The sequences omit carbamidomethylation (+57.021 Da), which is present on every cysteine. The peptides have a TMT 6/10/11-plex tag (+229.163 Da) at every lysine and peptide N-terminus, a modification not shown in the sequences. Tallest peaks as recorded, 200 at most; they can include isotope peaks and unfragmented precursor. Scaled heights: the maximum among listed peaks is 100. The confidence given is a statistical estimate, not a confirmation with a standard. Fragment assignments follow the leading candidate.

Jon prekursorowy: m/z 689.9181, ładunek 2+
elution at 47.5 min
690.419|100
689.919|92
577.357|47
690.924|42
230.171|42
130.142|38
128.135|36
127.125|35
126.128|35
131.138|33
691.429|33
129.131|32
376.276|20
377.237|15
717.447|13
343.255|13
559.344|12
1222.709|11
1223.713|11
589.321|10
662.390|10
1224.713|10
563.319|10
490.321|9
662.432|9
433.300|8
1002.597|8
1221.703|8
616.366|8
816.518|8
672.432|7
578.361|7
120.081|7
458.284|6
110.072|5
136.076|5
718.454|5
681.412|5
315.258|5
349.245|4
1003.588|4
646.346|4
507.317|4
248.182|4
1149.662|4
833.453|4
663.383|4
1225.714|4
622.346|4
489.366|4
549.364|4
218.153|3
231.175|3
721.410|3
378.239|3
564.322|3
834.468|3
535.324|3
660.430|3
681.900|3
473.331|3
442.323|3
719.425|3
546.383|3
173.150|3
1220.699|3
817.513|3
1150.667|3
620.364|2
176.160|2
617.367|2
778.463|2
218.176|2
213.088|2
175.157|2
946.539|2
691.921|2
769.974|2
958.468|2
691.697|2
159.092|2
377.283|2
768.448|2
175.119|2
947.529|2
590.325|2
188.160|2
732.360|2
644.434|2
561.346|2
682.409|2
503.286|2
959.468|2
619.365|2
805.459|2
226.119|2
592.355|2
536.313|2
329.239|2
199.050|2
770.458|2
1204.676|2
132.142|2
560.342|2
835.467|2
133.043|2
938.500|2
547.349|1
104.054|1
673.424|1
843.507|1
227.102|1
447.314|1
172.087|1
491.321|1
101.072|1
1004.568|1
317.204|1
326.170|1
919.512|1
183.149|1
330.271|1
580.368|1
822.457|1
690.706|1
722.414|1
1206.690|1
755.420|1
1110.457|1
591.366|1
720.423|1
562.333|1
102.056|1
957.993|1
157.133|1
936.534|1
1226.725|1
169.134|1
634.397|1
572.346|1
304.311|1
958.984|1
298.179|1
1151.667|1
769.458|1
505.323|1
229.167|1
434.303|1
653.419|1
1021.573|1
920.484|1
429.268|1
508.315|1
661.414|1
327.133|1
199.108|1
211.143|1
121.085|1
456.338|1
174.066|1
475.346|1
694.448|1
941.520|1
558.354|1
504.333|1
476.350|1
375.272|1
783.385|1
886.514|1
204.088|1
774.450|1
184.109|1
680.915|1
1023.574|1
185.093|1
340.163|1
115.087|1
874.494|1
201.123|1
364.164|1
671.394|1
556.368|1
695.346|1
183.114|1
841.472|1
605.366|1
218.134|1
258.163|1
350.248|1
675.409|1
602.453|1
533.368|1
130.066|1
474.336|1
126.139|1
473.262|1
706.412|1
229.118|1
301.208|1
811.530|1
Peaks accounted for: imm F at 120.08 | imm F isotope at 121.09 | reporter ion at 126.13 | reporter ion at 127.13 | reporter ion at 128.14 | reporter ion at 129.13 | reporter ion at 130.14 | reporter ion at 131.14 | reporter ion isotope at 132.14 | imm W at 159.09 | cleaved tag at 230.17 | cleaved tag isotope at 231.18 | a1 at 349.25 | a1 isotope at 350.25 | y1 at 376.28 | b1 at 377.24 | y1 isotope at 377.28 | b1 isotope at 378.24 | y2 at 433.30 | y2 isotope at 434.30 | a2 at 535.32 | y3 at 546.38 | b2 at 563.32 | b2 isotope at 564.32 | a3 at 634.40 | y4 at 660.43 | b3 at 662.39 | precursor-H2O++ at 680.92 | precursor-NH3++ at 681.41 | precursor++ at 689.92 | precursor++ isotope at 690.42 | precursor++ 2nd isotope at 690.92 | precursor++ 3rd isotope at 691.43 | y5 at 717.45 | y5 isotope at 718.45 | a5 at 805.46 | y6 at 816.52 | b5 at 833.45 | b6 at 946.54 | y7 at 1002.60
First choice: FWVGNLGK
Probability correct: 99%
Elemental formula: C61[13C]8H105N13[15N]2O14; Mass error: +3.0 ppm; Explained intensity: 62%; Bond coverage: 7 of 7; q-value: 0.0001; Measured neutral mass: 1377.822 Da; Residues whose order the peaks leave open: none

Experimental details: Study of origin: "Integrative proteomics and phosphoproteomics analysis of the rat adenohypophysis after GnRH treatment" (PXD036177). Taxonomy: Rattus norvegicus. Recorded for this sample: material: adenohypophysis; multiplexed conditions: negative control and GnRH (gonadorelin) treated. Digestion of the proteins employed trypsin. Instrument: Q Exactive HF (fragmentation by HCD).